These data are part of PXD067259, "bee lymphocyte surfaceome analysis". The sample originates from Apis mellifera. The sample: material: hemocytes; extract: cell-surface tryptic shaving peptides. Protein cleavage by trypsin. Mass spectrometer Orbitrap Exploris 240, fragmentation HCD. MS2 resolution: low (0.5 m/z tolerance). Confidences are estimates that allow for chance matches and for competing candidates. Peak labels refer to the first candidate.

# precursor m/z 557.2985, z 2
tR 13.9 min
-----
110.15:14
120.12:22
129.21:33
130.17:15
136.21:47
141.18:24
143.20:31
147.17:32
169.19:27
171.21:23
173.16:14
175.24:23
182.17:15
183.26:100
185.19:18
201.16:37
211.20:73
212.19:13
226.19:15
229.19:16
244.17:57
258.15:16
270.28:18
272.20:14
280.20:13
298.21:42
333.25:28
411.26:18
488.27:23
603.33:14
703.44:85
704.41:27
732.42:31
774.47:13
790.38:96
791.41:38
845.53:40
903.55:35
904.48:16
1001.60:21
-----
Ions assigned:
m/z 175.24: y1+
m/z 333.25: y3+
m/z 703.44: y7+
m/z 790.38: y8+
m/z 903.55: y9+
m/z 211.20: b2+
m/z 411.26: b4+
m/z 229.19: y2-NH3+
m/z 488.27: y5-NH3+
m/z 183.26: a2+
m/z 704.41: y7+ iso1
m/z 791.41: y8+ iso1
m/z 904.48: y9+ iso1
Peptide matches:
1) LPISPTGDSAR (99%)
PTMs: none
Chemical formula: C47H80N14O17
Precursor error: -0.1 ppm
Explained intensity: 47%
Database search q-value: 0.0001
Protein's organism: Apis mellifera
Neutral mass: 1112.582 Da
Order not shown by the fragments: L1-P2, P5-D8, S9-A10